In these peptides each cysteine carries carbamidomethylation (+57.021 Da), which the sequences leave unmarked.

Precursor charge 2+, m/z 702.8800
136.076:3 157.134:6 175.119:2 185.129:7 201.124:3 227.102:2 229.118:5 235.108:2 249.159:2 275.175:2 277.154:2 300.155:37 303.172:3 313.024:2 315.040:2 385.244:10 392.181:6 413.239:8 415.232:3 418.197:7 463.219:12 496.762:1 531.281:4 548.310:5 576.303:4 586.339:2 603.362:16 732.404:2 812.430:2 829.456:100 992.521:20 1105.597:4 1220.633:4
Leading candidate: ALDLYPEPAFLR [99%]
Formula: C67H101N15O18; Intensity explained: 89%; Bonds covered: 7 of 11; From protein: Putative uncharacterized protein LINC02875 (LINC02875, Q86X59); Precursor neutral mass: 1403.745 Da
Fragment annotation:
136.076 3 imm. Y
157.134 6 a2
175.119 2 y1
185.129 7 b2
201.124 3 LD-CO internal
227.102 2 PE internal
229.118 5 LD internal
235.108 2 unassigned
249.159 2 LY-CO internal
275.175 2 unassigned
277.154 2 LY internal
300.155 37 b3
303.172 3 unassigned
313.024 2 unassigned
315.040 2 unassigned
385.244 10 a4
392.181 6 DLY internal
413.239 8 b4
415.232 3 y7^2
418.197 7 unassigned
463.219 12 unassigned
496.762 1 y8^2
531.281 4 unassigned
548.310 5 a5
576.303 4 b5
586.339 2 y5-NH3
603.362 16 y5
732.404 2 y6
812.430 2 y7-NH3
829.456 100 y7
992.521 20 y8
1105.597 4 y9
1220.633 4 y10

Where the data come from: Sample organism: Homo sapiens. Protein cleavage by trypsin. How were the ions fragmented? By HCD.